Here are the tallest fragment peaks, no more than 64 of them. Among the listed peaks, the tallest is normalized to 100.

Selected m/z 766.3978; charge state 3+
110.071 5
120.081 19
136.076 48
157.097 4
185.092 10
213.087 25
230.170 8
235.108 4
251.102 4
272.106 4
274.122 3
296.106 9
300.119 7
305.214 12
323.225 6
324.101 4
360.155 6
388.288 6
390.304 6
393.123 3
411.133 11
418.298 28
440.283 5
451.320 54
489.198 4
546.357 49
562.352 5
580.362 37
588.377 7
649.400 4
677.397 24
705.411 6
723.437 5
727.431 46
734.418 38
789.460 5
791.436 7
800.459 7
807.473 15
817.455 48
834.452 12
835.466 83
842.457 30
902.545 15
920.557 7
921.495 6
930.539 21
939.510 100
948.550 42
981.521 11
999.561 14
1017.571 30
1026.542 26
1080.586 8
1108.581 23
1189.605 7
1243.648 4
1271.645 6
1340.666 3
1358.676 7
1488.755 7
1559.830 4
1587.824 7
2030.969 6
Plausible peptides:
  (tmtpro)-IQMGTLC(cam)YSPDFEK(tmtpro) 99%
Mods: a TMTpro tag on the N-terminus, carbamidomethylation on C7 and a TMTpro tag on K14
Molecular formula: C90[13C]14H163N19[15N]4O30S2
Theoretical neutral mass: 2296.1729 Da
Matched intensity: 83%
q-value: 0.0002
Species: Rattus norvegicus
Neutral mass: 2296.172 Da
Residues the ladder does not order: none
Marked peaks: 451.320 (y1), 580.362 (y2), 727.431 (y3), 842.457 (y4), 939.510 (y5), 1026.542 (y6), 1189.605 (y7), 418.298 (b1), 546.357 (b2), 677.397 (b3), 734.418 (b4), 835.466 (b5), 948.550 (b6), 1108.581 (b7), 1271.645 (b8), 1358.676 (b9), 562.352 (y2-H2O), 921.495 (y5-H2O), 817.455 (b5-H2O), 930.539 (b6-H2O), 1340.666 (b9-H2O), 390.304 (a1), 649.400 (a3), 807.473 (a5), 920.557 (a6), 1080.586 (a7), 1243.648 (a8), 157.097 (int(SP-CO)), 185.092 (int(SP)), 213.087 (int(PD)), 251.102 (int(YS)), 274.122 (int(LC(cam))), 296.106 (int(C(cam)Y-CO)), 300.119 (int(SPD)), 324.101 (int(C(cam)Y)), 360.155 (int(PDF)), 393.123 (int(C(cam)YS-H2O)), 411.133 (int(C(cam)YS)), 489.198 (int(PDFE)), 120.081 (F immonium), 136.076 (Y immonium), 305.214 (intact tag)

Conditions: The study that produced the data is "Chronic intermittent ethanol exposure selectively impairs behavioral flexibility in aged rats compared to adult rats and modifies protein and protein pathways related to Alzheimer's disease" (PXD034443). The analysed material came from Rattus norvegicus. The sample: material: hippocampus; time: young adult (8 weeks old at start); tmt mix: ethanol gavage and water gavage rats; fraction: 8. Enzyme: trypsin. Instrument used: Q Exactive HF.